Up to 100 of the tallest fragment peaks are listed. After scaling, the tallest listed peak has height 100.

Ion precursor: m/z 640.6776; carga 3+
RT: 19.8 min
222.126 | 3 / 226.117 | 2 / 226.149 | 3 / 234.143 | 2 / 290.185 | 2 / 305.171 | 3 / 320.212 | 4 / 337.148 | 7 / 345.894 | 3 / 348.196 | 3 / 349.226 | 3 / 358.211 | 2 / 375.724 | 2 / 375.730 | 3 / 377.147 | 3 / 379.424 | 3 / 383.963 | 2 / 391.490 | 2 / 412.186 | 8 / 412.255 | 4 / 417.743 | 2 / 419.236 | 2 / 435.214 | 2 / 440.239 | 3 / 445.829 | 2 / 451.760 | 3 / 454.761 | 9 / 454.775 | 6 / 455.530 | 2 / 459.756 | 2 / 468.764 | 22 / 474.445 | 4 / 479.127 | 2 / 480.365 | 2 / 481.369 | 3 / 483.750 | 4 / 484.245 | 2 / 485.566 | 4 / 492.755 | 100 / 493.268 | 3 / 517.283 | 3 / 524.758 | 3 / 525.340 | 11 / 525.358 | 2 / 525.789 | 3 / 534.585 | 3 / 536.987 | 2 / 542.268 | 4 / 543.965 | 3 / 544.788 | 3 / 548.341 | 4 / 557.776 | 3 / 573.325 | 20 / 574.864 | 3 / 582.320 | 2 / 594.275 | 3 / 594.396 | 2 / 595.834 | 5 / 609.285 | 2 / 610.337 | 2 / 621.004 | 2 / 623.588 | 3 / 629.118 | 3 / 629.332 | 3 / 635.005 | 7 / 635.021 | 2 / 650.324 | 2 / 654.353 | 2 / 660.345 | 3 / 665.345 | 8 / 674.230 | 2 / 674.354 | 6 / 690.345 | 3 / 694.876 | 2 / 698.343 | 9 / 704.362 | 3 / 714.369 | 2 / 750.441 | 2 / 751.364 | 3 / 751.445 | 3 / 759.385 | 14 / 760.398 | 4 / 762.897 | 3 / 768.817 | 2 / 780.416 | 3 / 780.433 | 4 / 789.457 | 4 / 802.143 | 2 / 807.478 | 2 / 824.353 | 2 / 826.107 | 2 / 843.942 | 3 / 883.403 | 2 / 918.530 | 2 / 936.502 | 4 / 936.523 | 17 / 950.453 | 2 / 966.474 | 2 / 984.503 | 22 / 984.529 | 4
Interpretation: PKVSLPQGEPQGEPLEKS
Confidence in the match: 99%
Molecular formula: C84H138N22O29; Calculated mass: 1919.0000 Da; Precursor error: +5.7 ppm; Explained intensity: 57%; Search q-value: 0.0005; Species: Mus musculus; Precursor neutral mass: 1919.011 Da; Stretches of unproven order: P1-S4, P6-Q7, G12-E13, P14-E16, K17-S18
What each peak is: int PQ (226.117); y2 (234.143); b7++ (375.730); int PQGE (412.186); b4 (412.255); y8-H2O++ (435.214); b9-H2O++ (459.756); b9++ (468.764); y9-H2O++ (483.750); y9-NH3++ (484.245); y9++ (492.755); b10++ (517.283); b5 (525.340); y5 (573.325); prec-NH3+++ (635.005); b13-H2O++ (665.345); b13++ (674.354); y13++ (698.343); b14-NH3++ (714.369); b7 (750.441); y7 (759.385); b8-H2O (789.457); b8 (807.478); b16++ (843.942); b9 (936.523); y9-H2O (966.474); y9 (984.503)

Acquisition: Sampled organism(s): Mus musculus. The sample: material: plasma; extract: endogenous peptide extract. Protease digestion: not performed. Data acquired on timsTOF HT.